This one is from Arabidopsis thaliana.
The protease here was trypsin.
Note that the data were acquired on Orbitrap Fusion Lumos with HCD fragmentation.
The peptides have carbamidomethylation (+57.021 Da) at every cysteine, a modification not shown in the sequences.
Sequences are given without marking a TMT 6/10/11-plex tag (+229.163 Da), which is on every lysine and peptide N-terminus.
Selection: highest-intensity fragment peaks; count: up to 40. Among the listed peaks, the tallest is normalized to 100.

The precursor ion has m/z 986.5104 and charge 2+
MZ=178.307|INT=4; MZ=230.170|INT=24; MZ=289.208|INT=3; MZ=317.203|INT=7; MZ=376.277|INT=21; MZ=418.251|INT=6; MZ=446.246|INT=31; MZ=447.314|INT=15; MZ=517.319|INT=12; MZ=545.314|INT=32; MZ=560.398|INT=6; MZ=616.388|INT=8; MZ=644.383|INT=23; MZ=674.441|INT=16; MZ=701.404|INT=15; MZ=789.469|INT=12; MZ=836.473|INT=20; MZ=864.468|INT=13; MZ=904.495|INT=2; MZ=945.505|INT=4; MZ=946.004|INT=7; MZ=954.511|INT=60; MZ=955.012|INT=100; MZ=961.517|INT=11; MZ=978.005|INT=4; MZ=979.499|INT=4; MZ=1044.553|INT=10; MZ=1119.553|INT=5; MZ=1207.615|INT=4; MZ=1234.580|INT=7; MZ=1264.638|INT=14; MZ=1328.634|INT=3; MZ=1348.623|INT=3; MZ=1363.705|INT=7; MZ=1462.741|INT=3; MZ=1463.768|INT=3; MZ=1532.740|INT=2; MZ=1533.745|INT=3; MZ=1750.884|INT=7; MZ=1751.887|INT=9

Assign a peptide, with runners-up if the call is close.
SEVVGYM[Oxidation]GDDNLAK - 99%

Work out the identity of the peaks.
376.277 is y1, 447.314 is y2, 560.398 is y3, 674.441 is y4, 789.469 is y5, 904.495 is y6, 961.517 is y7, 1328.634 is y10, 317.203 is b1, 446.246 is b2, 545.314 is b3, 644.383 is b4, 701.404 is b5, 864.468 is b6, 1044.553 is y8-CH4SO, 1207.615 is y9-CH4SO, 1264.638 is y10-CH4SO, 1363.705 is y11-CH4SO, 1119.553 is b9-CH4SO, 1234.580 is b10-CH4SO, 1348.623 is b11-CH4SO, 1532.740 is b13-CH4SO, 289.208 is a1, 418.251 is a2, 517.319 is a3, 616.388 is a4, 836.473 is a6, 954.511 is precursor-CH4SO++, 978.005 is precursor-NH3++, 230.170 is intact tag, 955.012 is precursor-CH4SO++ iso1, 1533.745 is b13-CH4SO iso1

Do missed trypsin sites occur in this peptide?
Missed cleavages: none.

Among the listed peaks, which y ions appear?
y1, y2, y3, y4, y5, y6, y7 and y10.

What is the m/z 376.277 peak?
m/z 376.277 is labelled y1, which refers to the last residue (K), charge 1+.

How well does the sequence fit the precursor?
+1.9 ppm, based on a calculated m/z of 986.5085.